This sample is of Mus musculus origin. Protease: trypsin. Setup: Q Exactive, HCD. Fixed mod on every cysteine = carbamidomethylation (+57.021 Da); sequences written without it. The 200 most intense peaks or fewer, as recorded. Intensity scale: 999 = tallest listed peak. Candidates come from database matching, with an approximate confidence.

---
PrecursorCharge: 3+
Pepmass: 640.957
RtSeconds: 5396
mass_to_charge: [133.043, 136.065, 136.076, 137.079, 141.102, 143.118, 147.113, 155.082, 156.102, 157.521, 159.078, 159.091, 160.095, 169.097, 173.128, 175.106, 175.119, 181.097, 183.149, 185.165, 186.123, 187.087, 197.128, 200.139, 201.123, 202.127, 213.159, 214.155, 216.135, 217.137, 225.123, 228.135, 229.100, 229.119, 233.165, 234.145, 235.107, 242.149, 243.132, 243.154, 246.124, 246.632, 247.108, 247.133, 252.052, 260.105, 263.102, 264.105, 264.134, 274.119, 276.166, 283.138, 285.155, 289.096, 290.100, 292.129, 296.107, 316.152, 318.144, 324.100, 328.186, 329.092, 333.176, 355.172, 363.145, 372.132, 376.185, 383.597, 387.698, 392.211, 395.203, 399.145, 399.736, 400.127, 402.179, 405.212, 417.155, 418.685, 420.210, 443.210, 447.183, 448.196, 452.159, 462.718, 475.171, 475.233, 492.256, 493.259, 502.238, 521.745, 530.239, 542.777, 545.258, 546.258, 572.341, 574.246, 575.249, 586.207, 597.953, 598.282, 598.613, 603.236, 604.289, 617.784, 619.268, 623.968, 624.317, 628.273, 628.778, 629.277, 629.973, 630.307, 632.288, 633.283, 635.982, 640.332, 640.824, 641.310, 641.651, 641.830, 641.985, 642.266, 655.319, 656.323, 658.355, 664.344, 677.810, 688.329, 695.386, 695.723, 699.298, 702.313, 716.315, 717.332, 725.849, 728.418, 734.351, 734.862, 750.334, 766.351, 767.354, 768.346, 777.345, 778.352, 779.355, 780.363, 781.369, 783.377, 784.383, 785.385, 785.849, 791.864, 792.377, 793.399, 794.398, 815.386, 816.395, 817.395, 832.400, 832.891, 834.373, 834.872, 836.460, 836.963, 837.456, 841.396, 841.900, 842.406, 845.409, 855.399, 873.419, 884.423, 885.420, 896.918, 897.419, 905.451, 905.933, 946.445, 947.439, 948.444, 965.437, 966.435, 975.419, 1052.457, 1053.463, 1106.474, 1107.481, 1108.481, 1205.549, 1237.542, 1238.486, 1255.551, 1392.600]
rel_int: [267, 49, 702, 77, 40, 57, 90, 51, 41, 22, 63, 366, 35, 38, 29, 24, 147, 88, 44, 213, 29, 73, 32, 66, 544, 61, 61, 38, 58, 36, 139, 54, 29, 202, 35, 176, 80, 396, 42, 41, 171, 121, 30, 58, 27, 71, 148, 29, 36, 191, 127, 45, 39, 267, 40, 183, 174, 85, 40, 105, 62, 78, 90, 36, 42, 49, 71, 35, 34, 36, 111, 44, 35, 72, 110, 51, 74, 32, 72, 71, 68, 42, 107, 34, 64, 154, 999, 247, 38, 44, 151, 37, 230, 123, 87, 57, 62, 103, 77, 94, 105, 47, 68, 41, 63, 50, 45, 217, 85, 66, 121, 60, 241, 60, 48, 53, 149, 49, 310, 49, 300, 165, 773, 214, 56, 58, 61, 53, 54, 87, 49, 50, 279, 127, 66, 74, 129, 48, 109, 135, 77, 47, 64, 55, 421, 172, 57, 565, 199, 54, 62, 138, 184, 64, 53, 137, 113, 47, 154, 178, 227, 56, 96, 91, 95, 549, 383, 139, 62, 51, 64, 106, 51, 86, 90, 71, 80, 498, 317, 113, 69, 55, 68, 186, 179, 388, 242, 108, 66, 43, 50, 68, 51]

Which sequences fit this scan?
IQCGAWVCYQYPGYR, probability 0.99

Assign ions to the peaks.
y1 = 175.119, y3 = 395.203, y4 = 492.256, y4^2 = 246.632, y5 = 655.319, y6 = 783.377, y7 = 946.445, y8 = 1106.474, y9 = 1205.549, b2 = 242.149, b3 = 402.179, b5 = 530.239, b6 = 716.315, b7 = 815.386, b8 = 975.419, y4-17 = 475.233, y6-17 = 766.351, b2-17 = 225.123, b6-17 = 699.298, a2 = 214.155, CGA internal = 289.096, YPG internal = 318.144, QCGA internal = 417.155, CYQ internal = 452.159, imm. C(cam) = 133.043, imm. Y = 136.076, imm. W = 159.091, imm. Y M+1 = 137.079, imm. W M+1 = 160.095, b2 M+1 = 243.154, y4^2 M+1 = 247.133, CGA internal M+1 = 290.100, y4 M+1 = 493.259, y5 M+1 = 656.323, y6-17 M+1 = 767.354, y6 M+1 = 784.383, y6 M+2 = 785.385, b7 M+1 = 816.395, b7 M+2 = 817.395, y8 M+1 = 1107.481, y8 M+2 = 1108.481

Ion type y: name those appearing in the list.
y1, y3, y4, y5, y6, y7, y8 and y9.

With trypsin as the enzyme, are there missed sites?
It has none.

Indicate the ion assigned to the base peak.
The peak at m/z 492.256 is the ion y4, which here means the last 4 residues (PGYR), charge 1+.

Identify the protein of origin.
Beta-crystallin A1 (Cryba1, P02525), residues 146 to 160 (shared; other genes: 1).